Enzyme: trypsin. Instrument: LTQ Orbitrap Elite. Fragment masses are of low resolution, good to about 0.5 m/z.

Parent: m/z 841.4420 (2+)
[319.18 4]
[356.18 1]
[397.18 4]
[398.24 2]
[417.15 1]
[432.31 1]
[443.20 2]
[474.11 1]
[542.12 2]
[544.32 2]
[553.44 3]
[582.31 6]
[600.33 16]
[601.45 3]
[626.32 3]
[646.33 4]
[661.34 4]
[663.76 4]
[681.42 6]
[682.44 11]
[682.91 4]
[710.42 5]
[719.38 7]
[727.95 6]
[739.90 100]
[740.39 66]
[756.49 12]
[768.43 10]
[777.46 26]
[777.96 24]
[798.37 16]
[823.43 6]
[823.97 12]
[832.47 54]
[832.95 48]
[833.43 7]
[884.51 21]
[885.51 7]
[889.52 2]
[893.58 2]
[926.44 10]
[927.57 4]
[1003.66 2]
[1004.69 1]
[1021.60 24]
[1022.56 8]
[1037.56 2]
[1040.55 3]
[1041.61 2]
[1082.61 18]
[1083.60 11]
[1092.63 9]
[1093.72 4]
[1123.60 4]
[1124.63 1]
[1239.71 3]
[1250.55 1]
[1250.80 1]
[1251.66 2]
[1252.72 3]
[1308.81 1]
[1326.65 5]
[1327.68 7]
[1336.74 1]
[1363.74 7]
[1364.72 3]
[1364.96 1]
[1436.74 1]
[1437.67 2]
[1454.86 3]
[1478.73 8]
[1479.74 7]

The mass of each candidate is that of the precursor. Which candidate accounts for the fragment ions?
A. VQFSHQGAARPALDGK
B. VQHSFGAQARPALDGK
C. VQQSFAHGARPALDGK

Answer: C

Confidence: 0.99
Fragment ions:
319.18 → y_3
432.31 → y_4
600.33 → y_6
756.49 → y_7
884.51 → y_9
1021.60 → y_10
1092.63 → y_11
1239.71 → y_12
1326.65 → y_13
1454.86 → y_14
727.95 → y_14^2
356.18 → b_3
443.20 → b_4
661.34 → b_6
798.37 → b_7
926.44 → b_9
1082.61 → b_10
1363.74 → b_13
682.44 → b_13^2
1478.73 → b_14
739.90 → b_14^2
768.43 → b_15^2
582.31 → y_6-H2O
1436.74 → y_14-H2O
832.47 → p-H2O^2
601.45 → y_6 M+1
885.51 → y_9 M+1
927.57 → b_9 M+1
1022.56 → y_10 M+1
1083.60 → b_10 M+1
1093.72 → y_11 M+1
1364.72 → b_13 M+1
1479.74 → b_14 M+1